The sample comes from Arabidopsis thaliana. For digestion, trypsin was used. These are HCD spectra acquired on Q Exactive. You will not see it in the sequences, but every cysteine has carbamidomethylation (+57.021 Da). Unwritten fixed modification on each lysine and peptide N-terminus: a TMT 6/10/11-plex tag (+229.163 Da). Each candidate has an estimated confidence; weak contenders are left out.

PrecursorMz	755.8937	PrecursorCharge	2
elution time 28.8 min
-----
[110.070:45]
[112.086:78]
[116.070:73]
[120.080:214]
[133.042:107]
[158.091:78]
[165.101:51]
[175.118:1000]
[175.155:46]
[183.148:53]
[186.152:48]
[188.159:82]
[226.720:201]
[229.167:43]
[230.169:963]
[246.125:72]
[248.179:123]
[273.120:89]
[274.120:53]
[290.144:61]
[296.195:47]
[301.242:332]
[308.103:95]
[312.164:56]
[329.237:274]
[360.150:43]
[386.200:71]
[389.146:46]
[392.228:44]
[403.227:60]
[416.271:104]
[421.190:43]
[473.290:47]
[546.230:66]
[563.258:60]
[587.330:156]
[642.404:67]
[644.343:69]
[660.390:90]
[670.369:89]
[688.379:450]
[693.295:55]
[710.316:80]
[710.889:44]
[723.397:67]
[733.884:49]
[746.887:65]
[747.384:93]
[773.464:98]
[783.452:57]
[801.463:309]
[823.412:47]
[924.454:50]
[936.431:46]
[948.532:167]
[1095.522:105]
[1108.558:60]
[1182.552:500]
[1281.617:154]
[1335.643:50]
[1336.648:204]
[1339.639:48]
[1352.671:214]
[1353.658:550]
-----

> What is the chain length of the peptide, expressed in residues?
11 residues.

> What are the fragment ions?
* 175.118 = y1
* 230.169 = cleaved tag
* 1182.552 = y10
* 688.379 = b5
* 301.242 = a1
* 801.463 = b6
* 329.237 = b1
* 120.080 = immonium F
* 948.532 = b7
* 587.330 = b4
* 133.042 = immonium C(cam)
* 1095.522 = y9
* 416.271 = b2
* 773.464 = a6
* 308.103 = internal FC
* 747.384 = precursor-17(2+)
* 660.390 = a5
* 273.120 = y2-17
* 670.369 = b5-18
* 710.316 = y5
* 158.091 = y1-17
* 112.086 = immonium R-17
* 246.125 = internal CL-28
* 386.200 = y3-17
* 546.230 = y4-17
* 746.887 = precursor-18(2+)
* 290.144 = y2
* 1108.558 = b8
* 403.227 = y3
* 563.258 = y4
* 783.452 = b6-18
* 693.295 = y5-17
* 274.120 = internal CL
* 924.454 = y7
* 473.290 = b3
* 823.412 = y6
* 389.146 = internal CLD
* 421.190 = internal IFC
* 360.150 = internal SGNT

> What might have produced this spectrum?
VSGNTIFCLDR (confidence 99%)

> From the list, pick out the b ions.
b1, b2, b3, b4, b5, b6, b7 and b8.

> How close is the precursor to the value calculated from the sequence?
m/z (calc) = 755.8979; error = -5.6 ppm.

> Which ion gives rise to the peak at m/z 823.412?
That's y6 at m/z 823.412, in other words the last 6 residues (IFCLDR), charge 1+.

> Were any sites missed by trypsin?
Zero missed sites.